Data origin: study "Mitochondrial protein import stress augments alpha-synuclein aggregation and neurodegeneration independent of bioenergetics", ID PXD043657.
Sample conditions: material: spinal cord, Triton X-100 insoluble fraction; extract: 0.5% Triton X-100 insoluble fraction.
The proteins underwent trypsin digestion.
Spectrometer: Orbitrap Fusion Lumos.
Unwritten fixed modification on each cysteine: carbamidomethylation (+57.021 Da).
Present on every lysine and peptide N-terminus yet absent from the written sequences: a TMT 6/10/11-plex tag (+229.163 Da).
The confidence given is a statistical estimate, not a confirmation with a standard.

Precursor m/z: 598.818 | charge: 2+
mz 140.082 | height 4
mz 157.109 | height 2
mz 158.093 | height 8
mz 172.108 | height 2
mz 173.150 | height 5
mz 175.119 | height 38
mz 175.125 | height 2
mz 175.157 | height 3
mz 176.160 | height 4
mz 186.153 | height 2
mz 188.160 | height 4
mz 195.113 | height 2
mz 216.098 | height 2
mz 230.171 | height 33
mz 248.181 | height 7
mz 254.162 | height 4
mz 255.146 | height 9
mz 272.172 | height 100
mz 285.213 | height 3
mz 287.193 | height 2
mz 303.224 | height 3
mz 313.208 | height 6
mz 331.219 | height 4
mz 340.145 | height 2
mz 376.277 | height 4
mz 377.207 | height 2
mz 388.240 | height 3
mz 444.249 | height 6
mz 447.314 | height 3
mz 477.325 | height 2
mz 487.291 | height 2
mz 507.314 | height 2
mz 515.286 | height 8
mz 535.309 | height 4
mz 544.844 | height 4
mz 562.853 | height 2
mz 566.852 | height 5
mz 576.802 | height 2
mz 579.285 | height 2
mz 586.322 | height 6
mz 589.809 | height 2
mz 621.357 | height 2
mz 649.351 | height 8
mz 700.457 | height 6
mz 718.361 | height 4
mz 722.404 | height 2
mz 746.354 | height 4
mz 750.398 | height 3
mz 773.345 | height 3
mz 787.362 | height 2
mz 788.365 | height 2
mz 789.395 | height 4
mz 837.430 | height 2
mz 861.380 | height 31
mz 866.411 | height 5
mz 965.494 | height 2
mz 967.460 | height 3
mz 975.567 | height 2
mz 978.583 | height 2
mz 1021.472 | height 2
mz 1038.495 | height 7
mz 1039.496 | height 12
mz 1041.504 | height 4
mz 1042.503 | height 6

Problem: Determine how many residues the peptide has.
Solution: It contains 9 residues.

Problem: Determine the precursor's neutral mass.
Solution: 1195.621 Da, the result of (m/z minus 1.00728) times 2.

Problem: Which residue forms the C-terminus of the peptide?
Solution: Arginine, R.

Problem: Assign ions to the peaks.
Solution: 175.119: y1, 866.411: y8, 331.219: b1, 388.240: b2, 535.309: b3, 649.351: b4, 750.398: b5, 837.430: b6, 965.494: b7, 157.109: y1-H2O, 158.093: y1-NH3, 303.224: a1, 507.314: a3, 621.357: a4, 722.404: a5, 589.809: precursor-H2O++, 230.171: cleaved tag

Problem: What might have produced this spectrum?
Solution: TGFNTSQGR
Probability: 99%

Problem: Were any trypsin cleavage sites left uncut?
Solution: There are none.

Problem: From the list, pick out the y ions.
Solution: y1 and y8.

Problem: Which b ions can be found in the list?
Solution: b1, b2, b3, b4, b5, b6 and b7.

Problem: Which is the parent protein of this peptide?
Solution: Endoplasmic reticulum transmembrane helix translocase (Atp13a1, Q9EPE9), residues 414 to 422.